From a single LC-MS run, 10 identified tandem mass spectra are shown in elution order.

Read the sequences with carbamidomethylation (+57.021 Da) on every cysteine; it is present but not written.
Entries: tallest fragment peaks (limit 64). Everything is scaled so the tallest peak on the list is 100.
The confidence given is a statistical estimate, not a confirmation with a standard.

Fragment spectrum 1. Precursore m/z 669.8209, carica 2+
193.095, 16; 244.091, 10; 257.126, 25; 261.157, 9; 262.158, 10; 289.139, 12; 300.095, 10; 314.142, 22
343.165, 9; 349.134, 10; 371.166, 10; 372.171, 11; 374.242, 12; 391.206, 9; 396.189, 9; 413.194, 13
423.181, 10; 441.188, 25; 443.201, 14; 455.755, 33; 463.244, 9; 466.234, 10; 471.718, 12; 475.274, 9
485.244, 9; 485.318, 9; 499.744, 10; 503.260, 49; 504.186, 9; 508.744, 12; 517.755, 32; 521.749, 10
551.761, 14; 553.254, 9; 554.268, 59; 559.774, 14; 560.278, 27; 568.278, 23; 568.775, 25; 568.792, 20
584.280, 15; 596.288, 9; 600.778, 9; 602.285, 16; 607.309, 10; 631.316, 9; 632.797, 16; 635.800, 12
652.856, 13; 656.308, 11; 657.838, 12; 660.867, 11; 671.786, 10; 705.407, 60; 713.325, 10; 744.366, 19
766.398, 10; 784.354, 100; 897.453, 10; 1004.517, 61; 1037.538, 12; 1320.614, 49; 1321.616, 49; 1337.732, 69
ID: GYNPDSPPHLNK
Conf.: 90%
Other possibilities: none found
Formula: C59H87N17O19 | Protein match: Glucosamine-6-phosphate deaminase (CCNA_00569, A0A0H3C515)
Labelled peaks: a2 193.10, y2 261.16, y3 374.24, y11-NH3^2 632.80, y6 705.41, y9 1004.52

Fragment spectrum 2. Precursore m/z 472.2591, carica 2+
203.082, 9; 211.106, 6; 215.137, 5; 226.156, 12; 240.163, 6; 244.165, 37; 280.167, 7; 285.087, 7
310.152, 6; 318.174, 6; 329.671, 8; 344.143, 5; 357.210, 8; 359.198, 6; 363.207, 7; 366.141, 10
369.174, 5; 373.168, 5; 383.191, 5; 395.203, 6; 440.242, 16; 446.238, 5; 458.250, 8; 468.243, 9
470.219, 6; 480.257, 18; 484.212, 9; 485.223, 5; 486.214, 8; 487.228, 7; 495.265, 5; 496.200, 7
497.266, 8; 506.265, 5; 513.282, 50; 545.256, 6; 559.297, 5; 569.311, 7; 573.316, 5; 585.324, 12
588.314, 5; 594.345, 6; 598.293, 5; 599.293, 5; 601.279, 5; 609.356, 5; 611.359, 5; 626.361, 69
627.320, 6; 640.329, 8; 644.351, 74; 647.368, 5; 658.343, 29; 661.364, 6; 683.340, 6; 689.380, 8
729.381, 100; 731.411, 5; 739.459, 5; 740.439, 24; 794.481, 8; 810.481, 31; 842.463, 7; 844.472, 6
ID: TLAAEVDPK
Conf.: 99%
Other possibilities: none found
Formula: C41H70N10O15 | Protein match: M28 Zn-Peptidase (CCNA_00933, A0A0H3C4Z2)
Labelled peaks: b2 215.14, y2-H2O 226.16, y2 244.17, y6^2 329.67, int EVD 344.14, b4 357.21, y3 359.20, y4-H2O 440.24, b5-H2O 468.24, b6 585.32, y6-H2O 640.33, y6 658.34, y7 729.38, y8 842.46

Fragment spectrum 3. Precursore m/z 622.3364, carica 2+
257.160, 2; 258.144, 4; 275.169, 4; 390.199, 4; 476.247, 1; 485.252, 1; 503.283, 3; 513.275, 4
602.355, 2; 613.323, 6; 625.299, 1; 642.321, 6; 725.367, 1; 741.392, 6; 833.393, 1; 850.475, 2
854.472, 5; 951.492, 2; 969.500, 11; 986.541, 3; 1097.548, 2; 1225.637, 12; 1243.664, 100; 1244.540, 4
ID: QRLDEVIDQK
Conf.: 99%
Other possibilities: none found
Formula: C52H90N16O19 | Protein match: Parvulin-like PPIase (CCNA_03163, A0A0H3CAX1)
Labelled peaks: y2-H2O 257.16, y2-NH3 258.14, y2 275.17, y3 390.20, b8-H2O^2 476.25, b8^2 485.25, y4 503.28, b4 513.28, y5 602.36, prec-H2O^2 613.32, b5-NH3 625.30, b5 642.32, b6 741.39, b7 854.47, b8-H2O 951.49, b8 969.50, b9 1097.55, prec 1243.66

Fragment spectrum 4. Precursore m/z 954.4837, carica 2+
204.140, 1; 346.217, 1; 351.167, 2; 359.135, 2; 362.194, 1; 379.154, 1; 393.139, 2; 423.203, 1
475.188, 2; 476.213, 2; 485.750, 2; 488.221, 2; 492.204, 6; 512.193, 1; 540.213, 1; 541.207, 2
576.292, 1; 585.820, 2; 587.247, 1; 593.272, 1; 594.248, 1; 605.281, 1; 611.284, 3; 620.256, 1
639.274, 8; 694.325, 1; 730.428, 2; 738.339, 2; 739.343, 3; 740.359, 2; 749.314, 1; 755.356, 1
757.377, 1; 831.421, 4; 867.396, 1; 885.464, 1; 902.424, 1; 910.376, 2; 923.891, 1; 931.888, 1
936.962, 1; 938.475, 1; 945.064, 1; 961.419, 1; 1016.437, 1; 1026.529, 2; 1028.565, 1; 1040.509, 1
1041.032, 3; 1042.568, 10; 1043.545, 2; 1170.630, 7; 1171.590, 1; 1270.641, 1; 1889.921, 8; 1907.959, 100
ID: VFNDYVQPNTQVAEKR
Conf.: 90%
Other possibilities: none found
Formula: C84H130N24O27 | Protein match: Lipoprotein (CCNA_02747, A0A0H3CD03)
Labelled peaks: b4 476.21, y10^2 585.82, a5 611.28, b5 639.27, y6 730.43, b6 738.34, y14^2 831.42, y9 1042.57, y10 1170.63, prec 1907.96

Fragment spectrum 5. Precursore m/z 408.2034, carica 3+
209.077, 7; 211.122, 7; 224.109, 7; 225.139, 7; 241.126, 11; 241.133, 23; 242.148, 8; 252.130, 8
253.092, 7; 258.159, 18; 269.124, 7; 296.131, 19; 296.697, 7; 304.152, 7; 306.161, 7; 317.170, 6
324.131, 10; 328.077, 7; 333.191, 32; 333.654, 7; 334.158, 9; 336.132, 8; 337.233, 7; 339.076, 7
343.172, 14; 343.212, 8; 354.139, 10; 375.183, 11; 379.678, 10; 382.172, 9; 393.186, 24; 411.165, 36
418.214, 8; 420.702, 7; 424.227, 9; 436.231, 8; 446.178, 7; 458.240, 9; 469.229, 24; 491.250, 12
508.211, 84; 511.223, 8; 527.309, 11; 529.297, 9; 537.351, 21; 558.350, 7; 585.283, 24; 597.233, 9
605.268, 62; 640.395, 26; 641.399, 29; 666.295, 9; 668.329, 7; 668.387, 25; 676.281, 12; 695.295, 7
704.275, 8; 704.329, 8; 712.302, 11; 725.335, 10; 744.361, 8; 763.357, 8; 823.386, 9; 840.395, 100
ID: WVPPGTHDWK
Conf.: 90%
Other possibilities: none found
Formula: C59H79N15O14 | Protein match: Ubiquinone biosynthesis O-methyltransferase (ubiG, B8H209)
Labelled peaks: a2 258.16, y2 333.19, int THD-H2O 336.13, int THD 354.14, int PGTH 393.19, y7^2 420.70, y8^2 469.23, int PGTHD 508.21, y4 585.28, int PPGTHD 605.27, y6-H2O 725.34, y7 840.40

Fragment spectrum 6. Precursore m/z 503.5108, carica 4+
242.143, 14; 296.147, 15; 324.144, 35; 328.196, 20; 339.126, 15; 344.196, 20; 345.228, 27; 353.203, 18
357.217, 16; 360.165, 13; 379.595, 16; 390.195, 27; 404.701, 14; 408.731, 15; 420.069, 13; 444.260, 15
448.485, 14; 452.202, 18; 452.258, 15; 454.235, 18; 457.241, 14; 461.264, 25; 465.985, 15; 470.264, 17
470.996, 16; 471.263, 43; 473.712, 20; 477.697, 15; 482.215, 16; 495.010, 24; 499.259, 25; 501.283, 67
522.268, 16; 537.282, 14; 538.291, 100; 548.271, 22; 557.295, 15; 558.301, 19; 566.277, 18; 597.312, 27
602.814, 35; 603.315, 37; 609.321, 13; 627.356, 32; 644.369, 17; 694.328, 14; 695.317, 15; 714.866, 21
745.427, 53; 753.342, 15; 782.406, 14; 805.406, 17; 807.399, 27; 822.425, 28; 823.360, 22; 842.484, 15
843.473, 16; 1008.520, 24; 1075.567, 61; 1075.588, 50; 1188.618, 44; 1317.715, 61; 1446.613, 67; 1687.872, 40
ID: WHQIEIEPRPEGGHAVR
Conf.: 90%
Other possibilities: none found
Formula: C89H135N29O25 | Protein match: Phosphohydrolase, Icc family (CCNA_01216, A0A0H3C7L2)
Labelled peaks: a2 296.15, b2 324.14, y3-NH3 328.20, y3 345.23, b3 452.20, prec-NH3^4 499.26, y10^2 538.29, b4-NH3 548.27, y11^2 602.81, y11^2 iso1 603.32, b5 694.33, y13-H2O^2 714.87, y8-NH3 805.41, b6 807.40, y8 822.43, y10 1075.57, y12 1317.72, y15 1687.87

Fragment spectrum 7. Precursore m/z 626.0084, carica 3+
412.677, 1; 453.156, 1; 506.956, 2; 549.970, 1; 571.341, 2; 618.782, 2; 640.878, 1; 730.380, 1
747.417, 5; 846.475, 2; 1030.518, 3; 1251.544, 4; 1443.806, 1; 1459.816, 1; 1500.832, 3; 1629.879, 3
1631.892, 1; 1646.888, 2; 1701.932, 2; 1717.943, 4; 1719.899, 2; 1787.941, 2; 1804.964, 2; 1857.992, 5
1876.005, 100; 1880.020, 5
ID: ASAEGYRPVVVTLSDRR
Conf.: 90%
Other possibilities: none found
Formula: C80H134N26O26 | Protein match: Translocation and assembly module subunit TamA (CCNA_01675, A0A0H3C7Z3)
Labelled peaks: y10^2 571.34, y11-NH3^2 640.88, y6-NH3 730.38, y6 747.42, y7 846.48, b10 1030.52, y12-NH3 1443.81, y13-NH3 1500.83, y14-NH3 1629.88, y14 1646.89, y15 1717.94, y16-NH3 1787.94, y16 1804.96, prec 1876.01

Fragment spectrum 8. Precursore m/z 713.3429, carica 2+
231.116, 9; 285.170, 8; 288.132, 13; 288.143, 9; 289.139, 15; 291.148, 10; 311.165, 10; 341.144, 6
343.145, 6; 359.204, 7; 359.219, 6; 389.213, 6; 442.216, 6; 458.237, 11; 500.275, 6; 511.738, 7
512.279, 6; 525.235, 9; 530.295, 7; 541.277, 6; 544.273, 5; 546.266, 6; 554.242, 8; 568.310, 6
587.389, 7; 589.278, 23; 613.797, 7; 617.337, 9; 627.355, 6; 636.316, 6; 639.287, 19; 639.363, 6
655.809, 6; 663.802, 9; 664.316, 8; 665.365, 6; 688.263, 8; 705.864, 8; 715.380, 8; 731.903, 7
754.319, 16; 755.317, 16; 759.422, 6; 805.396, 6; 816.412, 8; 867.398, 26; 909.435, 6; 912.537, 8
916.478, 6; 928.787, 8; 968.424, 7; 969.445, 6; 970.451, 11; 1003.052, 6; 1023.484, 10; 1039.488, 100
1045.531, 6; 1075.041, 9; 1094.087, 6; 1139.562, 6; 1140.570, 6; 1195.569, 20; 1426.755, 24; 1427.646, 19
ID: VMGVATLDYWDR
Conf.: 99%
Other possibilities: none found
Formula: C64H96N16O19S | Protein match: Oligoendopeptidase F (CCNA_03422, A0A0H3CEW3)
Labelled peaks: b2 231.12, b3 288.14, b5 458.24, y8-NH3^2 511.74, b6-H2O 541.28, y10-H2O^2 589.28, y4 639.29, y11^2 663.80, y5 754.32, y6 867.40, y8 1039.49, y10 1195.57

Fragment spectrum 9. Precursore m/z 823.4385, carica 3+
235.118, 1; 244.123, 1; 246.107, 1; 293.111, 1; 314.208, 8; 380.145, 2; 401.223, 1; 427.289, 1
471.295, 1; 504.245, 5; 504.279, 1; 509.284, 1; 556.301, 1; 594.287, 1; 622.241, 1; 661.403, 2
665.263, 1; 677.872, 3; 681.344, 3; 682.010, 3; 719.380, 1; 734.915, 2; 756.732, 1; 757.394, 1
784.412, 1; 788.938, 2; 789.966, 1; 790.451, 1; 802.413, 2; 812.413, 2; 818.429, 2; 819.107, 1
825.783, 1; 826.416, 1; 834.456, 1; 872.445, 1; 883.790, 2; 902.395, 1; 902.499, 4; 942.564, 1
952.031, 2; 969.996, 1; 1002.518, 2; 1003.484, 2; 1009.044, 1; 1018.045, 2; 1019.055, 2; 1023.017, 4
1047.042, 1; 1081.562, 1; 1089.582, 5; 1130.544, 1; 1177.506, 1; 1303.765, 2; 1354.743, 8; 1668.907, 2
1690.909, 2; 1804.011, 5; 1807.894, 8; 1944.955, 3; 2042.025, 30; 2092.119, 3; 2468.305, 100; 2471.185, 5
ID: SILLPHPSAGMLHIEAPLSPEMK
Conf.: 90%
Other possibilities: none found
Formula: C111H182N28O31S2 | Protein match: Pseudouridine synthase (CCNA_02059, A0A0H3C9P6)
Labelled peaks: b3 314.21, b4 427.29, y4 504.25, b6 661.40, b13^2 677.87, y21^3 756.73, y15^2 812.41, b16^2 834.46, y8 872.45, b13 1354.74, y17 1807.89, y18 1944.96, y19 2042.03, prec 2468.31

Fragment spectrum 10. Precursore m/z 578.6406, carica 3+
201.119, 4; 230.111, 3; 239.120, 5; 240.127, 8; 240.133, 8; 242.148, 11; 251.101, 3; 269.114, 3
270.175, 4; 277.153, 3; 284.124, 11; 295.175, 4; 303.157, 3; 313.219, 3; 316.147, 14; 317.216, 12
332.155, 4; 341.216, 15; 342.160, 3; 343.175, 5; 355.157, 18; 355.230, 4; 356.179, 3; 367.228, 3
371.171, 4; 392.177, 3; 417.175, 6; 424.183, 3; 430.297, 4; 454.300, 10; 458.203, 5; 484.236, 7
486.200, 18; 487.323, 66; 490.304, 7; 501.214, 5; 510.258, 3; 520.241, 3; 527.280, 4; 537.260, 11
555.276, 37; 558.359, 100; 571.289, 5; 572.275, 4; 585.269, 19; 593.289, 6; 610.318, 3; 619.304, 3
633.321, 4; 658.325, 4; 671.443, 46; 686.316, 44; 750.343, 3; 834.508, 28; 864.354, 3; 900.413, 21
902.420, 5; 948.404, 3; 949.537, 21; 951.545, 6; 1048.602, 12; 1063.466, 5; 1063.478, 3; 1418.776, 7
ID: SLDPAAMVDYLAGLVAK
Conf.: 99%
Other possibilities: none found
Formula: C78H128N18O24S | Protein match: Enolase (eno, B8GW68)
Labelled peaks: int PAA 240.13, int LAG 242.15, int YL 277.15, int DPA 284.12, b3 316.15, y3 317.22, int AGLV 341.22, int DPAA 355.16, int PAAM 371.17, int DYL 392.18, y4 430.30, b5 484.24, y5 487.32, a6 527.28, b6-H2O 537.26, b6 555.28, y6 558.36, int PAAMVD 585.27, a7 658.33, y7 671.44, b7 686.32, y8 834.51, b9 900.41, y9 949.54, y10 1048.60, b10 1063.48, y14 1418.78

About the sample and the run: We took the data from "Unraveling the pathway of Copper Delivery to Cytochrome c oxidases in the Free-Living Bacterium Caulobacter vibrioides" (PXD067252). Organism(s): Caulobacter vibrioides NA1000. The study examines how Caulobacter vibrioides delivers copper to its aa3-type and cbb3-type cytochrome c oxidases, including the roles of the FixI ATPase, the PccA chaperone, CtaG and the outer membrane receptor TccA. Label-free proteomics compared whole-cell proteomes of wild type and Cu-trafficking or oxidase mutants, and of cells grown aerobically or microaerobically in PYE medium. Conditions of this sample: strain: NA1000; material: whole cells. The protease used was trypsin. Spectra were acquired on timsTOF Pro.